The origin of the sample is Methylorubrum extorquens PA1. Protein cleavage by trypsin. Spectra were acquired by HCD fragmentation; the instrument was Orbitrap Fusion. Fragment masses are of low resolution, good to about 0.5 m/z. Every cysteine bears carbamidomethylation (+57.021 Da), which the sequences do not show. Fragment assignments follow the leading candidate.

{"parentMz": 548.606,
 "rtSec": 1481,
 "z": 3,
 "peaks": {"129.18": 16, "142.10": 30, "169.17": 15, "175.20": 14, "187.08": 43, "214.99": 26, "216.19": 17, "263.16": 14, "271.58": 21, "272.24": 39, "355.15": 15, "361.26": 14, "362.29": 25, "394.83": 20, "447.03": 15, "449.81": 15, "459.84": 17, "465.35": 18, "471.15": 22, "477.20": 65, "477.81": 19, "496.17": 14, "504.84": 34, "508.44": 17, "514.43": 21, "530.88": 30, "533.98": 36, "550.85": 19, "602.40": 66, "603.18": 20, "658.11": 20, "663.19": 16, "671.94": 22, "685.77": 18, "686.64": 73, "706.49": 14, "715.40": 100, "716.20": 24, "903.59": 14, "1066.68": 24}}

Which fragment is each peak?
y11^2+ 715.40; y9^2+ 602.40; y11^3+ 477.20; a2 187.08; y8^2+ 533.98; b2 214.99; b6-18^2+ 362.29; y8 1066.68; y6^2+ 394.83; y7 903.59; y11-18^2+ 706.49; y1 175.20

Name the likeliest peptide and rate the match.
LTPEHYDLDEKQR 99%

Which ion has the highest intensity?
m/z 715.40 is y11^2+: the last 11 residues (PEHYDLDEKQR), charge 2+.

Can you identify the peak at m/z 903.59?
The peak at m/z 903.59 belongs to y7, i.e. the last 7 residues (DLDEKQR), charge 1+.

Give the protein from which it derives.
Protein translocase subunit SecA (secA, B7KUB4), residues 246 to 258.

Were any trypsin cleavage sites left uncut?
Missed cleavages: 1; C-terminal to K11.